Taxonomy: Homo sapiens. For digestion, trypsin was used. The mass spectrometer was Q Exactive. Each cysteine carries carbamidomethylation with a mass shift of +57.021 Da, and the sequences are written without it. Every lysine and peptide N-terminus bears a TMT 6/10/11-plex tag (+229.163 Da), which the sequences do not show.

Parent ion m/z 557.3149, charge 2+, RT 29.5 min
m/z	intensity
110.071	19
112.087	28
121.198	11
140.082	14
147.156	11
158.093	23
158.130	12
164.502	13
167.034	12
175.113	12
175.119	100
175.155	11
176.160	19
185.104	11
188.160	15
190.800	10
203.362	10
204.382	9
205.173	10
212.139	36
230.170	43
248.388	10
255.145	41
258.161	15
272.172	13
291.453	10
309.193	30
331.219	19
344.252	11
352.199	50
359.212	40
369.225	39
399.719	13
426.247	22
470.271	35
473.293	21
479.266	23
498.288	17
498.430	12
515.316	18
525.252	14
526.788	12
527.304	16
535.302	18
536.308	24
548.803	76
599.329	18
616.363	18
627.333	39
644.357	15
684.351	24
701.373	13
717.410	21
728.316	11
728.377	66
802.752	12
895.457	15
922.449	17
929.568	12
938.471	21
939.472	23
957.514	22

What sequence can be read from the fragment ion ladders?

The 2+ precursor ion, m/z 557.3149, has neutral mass 1112.615 Da.

y ladder from the C-terminus, baseline water + proton = 19.018:
y1 175.119: +156.101 = R
y2 272.172: +97.053 = P
y3 369.225: +97.053 = P
y4 470.271: +101.046 = T
Interval from the last y ion to the full peptide (MH+): 643.35 = residues not identified by this step

b series | from N-terminus | start H+ (1.007):
b1 359.212: +358.205 = E with the terminal +229.16
b2 515.316: +156.104 = R
b3 644.357: +129.041 = E

ERETPPR is the matched peptide, and its calculated mass is 1112.614 Da.

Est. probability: 0.98
Annotated peaks:
y1+	175.119
y2+	272.172
y3+	369.225
y4+	470.271
b1+	359.212
b2+	515.316
b3+	644.357
y1-NH3+	158.093
y2-NH3+	255.145
y3-NH3+	352.199
b2-NH3+	498.288
b3-NH3+	627.333
b4-NH3+	728.377
a1+	331.219
a3+	616.363
p-NH3++	548.803
imm(R-NH3)	112.087
whole tag	230.170